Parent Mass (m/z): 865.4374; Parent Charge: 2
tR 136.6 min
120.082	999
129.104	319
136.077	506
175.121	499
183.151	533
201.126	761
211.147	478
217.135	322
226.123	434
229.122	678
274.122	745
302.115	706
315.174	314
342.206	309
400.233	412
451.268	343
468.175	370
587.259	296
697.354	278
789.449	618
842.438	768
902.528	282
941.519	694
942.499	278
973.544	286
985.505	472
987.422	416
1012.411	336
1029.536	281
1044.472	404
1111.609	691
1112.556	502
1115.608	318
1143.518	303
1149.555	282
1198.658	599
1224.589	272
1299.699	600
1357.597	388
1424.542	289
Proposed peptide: DWETSGLVYLDYIR
Estimated probability: 0.99
Chemical formula: C80H116N18O25
Theoretical neutral mass: 1728.8359 Da
Mass error: +14.1 ppm
Matched intensity: 33%
Bond coverage: 8 of 13
Organism: Homo sapiens
Cleavage: one end was not made by the enzyme
Stretches of unproven order: D1-W2, G6-L7, Y9-D11, Y12-I13
Peak assignments:
mz,ion
175.12,y1
451.27,y3
842.44,y6
941.52,y7
1111.61,y9
1198.66,y10
1299.70,y11
302.12,b2
274.12,a2
136.08,immonium Y

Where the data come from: Sample from Homo sapiens. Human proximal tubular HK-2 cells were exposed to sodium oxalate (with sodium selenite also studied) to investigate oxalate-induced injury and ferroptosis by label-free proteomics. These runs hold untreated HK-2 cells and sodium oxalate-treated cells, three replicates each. The sample: strain: HK-2; material: cells. Protease: trypsin. These are HCD spectra acquired on Q Exactive.